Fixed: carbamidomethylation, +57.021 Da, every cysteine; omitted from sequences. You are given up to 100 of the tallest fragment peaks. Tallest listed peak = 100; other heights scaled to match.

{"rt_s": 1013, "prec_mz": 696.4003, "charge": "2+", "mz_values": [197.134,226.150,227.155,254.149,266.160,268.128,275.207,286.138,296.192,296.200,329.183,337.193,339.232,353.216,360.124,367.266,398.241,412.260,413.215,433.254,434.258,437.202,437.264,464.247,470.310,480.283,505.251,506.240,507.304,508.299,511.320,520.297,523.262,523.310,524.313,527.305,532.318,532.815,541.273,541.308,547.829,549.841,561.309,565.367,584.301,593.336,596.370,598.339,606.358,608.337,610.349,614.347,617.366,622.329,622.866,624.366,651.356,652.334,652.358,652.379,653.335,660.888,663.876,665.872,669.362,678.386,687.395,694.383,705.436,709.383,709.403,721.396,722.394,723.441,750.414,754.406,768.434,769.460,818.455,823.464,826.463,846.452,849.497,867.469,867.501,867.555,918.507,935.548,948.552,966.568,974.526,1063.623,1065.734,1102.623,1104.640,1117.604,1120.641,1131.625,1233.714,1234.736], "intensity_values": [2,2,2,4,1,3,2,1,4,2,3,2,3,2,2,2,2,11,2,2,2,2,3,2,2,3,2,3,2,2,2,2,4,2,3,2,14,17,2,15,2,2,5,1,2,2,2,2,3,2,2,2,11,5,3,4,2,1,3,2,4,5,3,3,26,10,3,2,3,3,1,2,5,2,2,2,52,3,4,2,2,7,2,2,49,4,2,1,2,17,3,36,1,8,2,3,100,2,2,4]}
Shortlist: {"ASLGPVVVQEHKK": "99%"}
Formula: C62H106N18O18 | Calculated mass: 1390.7932 Da | Mass error: -5.2 ppm | Explained intensity: 71% | Cleavages seen: 11 of 12 | Order not shown by the fragments: none
Peak annotations:
254.149	b3-H2O
266.160	internal HK
275.207	y2
329.183	b4
353.216	internal GPVV
412.260	y3
434.258	y7++
523.262	internal QEHK
523.310	y9-H2O++
532.318	y9++
532.815	y9++ isotope
541.308	y4
606.358	b7-H2O
614.347	b12-H2O++
617.366	y11++
624.366	b7
651.356	y5-H2O
652.334	y5-NH3
652.379	y12-NH3++
660.888	y12++
669.362	y5
687.395	p-H2O++
705.436	b8-H2O
723.441	b8
750.414	y6-H2O
768.434	y6
849.497	y7-H2O
867.501	y7
948.552	y8-H2O
966.568	y8
1063.623	y9
1102.623	y10-H2O
1117.604	b11
1120.641	y10
1233.714	y11

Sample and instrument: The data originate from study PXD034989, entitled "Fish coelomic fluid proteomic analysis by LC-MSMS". The study characterises the proteome of rainbow trout coelomic fluid and looks for proteins that explain why salmonid eggs stay viable after ovulation. Coelomic fluid from three salmonid species was compared with ovarian fluid from non-salmonid fishes. Rainbow trout coelomic fluid was also fractionated by gel filtration and anion exchange, and the fractions that preserved egg viability were analysed. The digestion used trypsin. These spectra were measured on timsTOF Pro.